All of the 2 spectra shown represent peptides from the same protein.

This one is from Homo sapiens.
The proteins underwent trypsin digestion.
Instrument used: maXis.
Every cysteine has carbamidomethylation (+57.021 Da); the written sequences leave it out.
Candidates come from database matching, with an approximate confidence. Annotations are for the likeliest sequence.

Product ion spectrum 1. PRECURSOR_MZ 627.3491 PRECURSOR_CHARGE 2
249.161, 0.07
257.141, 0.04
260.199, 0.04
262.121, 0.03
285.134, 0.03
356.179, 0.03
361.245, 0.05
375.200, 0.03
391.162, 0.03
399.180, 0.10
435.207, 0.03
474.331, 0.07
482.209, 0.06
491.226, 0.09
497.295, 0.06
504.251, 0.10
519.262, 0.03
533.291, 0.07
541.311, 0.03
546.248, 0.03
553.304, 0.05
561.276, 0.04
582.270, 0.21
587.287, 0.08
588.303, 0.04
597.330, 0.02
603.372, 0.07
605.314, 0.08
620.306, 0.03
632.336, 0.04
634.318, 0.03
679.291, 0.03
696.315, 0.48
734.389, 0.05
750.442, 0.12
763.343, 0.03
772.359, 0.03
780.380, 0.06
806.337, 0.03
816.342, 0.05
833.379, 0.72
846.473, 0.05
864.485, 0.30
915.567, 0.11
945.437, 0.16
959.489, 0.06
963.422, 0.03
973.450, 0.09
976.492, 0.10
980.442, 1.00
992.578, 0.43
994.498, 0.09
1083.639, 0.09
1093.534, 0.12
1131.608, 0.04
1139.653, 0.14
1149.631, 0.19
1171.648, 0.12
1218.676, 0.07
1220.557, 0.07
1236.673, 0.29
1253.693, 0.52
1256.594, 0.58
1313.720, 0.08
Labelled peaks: precursor (1253.693), y(8) (992.578), y(7) (864.485), y(9) (1139.653), y(6) (750.442), b(8)-H2O (976.492), b(4) (504.251), b(8) (994.498), y(5) (603.372), y(4) (474.331), b(6) (780.380), y(3) (361.245), y(7)-H2O (846.473), y(2) (260.199), b(2) (262.121), internal NFE (391.162), b(6)-NH3 (763.343)
Interpretation: NFKNFEITIK (confidence 99%)

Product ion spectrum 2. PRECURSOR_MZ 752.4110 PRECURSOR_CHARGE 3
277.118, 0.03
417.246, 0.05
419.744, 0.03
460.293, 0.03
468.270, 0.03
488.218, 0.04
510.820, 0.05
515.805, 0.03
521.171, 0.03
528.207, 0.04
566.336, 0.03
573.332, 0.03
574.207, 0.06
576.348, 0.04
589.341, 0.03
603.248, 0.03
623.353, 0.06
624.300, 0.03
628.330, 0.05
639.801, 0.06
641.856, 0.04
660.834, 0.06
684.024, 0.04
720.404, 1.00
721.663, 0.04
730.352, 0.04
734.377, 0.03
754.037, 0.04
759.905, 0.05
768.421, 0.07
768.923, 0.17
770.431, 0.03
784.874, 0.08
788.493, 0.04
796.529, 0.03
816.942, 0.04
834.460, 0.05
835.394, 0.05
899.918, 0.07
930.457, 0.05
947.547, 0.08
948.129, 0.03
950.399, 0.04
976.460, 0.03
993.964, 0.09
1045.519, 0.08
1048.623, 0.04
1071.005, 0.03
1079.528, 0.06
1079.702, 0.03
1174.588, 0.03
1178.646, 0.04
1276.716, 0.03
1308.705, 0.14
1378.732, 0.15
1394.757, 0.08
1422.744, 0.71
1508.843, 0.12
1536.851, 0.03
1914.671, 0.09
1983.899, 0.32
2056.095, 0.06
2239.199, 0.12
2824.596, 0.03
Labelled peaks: y(6) (720.404), b(12) (1422.744), b(11) (1308.705), y(8) (947.547), a(12) (1394.757), b(13)++ (768.421), y(5) (623.353), y(17) (2056.095), b(13)-NH3++ (759.905), y(7)++ (417.246), internal LEMN (488.218), b(14)++ (816.942), b(9) (1048.623), b(9)-H2O++ (515.805), b(8)++ (468.270), y(12)++ (734.377), b(10)++ (589.341), y(4) (460.293)
Interpretation: AKVFKDVFLEMNIPYSVVR (confidence 99%)

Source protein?
Complement C5 (C5, P01031).